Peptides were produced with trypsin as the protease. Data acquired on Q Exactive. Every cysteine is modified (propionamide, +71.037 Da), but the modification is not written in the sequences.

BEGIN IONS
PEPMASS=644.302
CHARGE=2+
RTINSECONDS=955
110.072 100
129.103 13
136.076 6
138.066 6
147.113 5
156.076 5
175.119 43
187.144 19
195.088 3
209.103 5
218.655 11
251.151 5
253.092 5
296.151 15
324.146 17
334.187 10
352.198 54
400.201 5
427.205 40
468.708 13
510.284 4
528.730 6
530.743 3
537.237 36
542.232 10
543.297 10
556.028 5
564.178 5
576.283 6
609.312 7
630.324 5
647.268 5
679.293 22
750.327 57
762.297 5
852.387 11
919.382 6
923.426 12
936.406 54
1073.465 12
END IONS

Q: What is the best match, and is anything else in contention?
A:
1. TLHWAHDHDR (prob. 0.99)

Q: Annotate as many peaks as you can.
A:
ion	m/z
imm H	110.072
y(1)	175.119
a(2)	187.144
int AH	209.103
int LH	251.151
int HD	253.092
int HW-CO	296.151
int HW	324.146
b(3)-H2O	334.187
b(3)	352.198
y(3)	427.205
y(7)++	468.708
y(8)++	537.237
y(4)	542.232
b(5)	609.312
y(5)	679.293
y(6)	750.327
y(7)-NH3	919.382
y(7)	936.406
y(8)	1073.465

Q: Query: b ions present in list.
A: b3 and b5.

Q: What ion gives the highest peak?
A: The peak at m/z 110.072 is imm H: the immonium ion of histidine.